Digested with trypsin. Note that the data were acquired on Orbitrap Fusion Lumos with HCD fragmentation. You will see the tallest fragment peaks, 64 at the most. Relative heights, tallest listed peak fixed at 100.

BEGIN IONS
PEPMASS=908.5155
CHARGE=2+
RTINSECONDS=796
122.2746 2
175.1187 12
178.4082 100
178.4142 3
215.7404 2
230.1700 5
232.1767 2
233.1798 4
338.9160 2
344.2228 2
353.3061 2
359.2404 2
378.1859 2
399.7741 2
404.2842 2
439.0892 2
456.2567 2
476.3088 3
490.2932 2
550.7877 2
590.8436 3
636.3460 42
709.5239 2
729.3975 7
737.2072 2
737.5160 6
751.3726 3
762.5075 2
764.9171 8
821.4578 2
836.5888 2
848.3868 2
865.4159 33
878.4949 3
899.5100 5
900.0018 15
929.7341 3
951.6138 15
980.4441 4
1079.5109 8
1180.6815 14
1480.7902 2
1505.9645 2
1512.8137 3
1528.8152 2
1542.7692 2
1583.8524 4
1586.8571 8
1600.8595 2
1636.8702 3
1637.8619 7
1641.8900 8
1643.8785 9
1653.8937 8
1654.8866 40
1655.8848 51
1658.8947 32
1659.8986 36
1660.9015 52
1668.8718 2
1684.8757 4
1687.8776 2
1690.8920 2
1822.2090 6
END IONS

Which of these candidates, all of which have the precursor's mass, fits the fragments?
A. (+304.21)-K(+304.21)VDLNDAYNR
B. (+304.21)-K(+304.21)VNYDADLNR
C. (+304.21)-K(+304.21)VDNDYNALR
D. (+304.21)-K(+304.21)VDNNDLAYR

C, namely (+304.21)-K(+304.21)VDNDYNALR. Match counts for b and y ions: 9 for A, 7 for B, 16 for C and 10 for D.

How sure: very strong, 99%
Annotation:
175.1187 y1
359.2404 y3
456.2567 y4-NH3
590.8436 b5++
636.3460 y5
709.5239 a1
729.3975 b7++
737.5160 b1
751.3726 y6
764.9171 b8++
821.4578 b9++
836.5888 b2
848.3868 y7-NH3
865.4159 y7
899.5100 precursor-H2O++
900.0018 precursor-NH3++
951.6138 b3
980.4441 y8
1079.5109 y9
1180.6815 b5
1528.8152 b8